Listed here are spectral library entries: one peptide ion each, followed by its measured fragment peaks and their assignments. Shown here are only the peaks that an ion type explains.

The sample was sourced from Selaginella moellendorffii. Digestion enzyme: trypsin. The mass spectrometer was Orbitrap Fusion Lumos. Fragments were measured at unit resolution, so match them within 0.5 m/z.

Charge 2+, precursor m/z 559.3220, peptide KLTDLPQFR
<pre>
    440.40: 41 <b4-H2O>
    458.42: 169 <b4>
    459.38: 39 <b4 13C>
    547.48: 386 <y4>
    548.43: 139 <y4 13C>
    550.63: 999 <precursor-H2O++>
    571.45: 93 <b5>
    660.53: 460 <y5>
    661.49: 186 <y5 13C>
    775.63: 170 <y6>
    776.58: 67 <y6 13C>
    876.61: 650 <y7>
    877.61: 290 <y7 13C>
    989.72: 360 <y8>
    990.73: 200 <y8 13C>
</pre>
Confidence: confident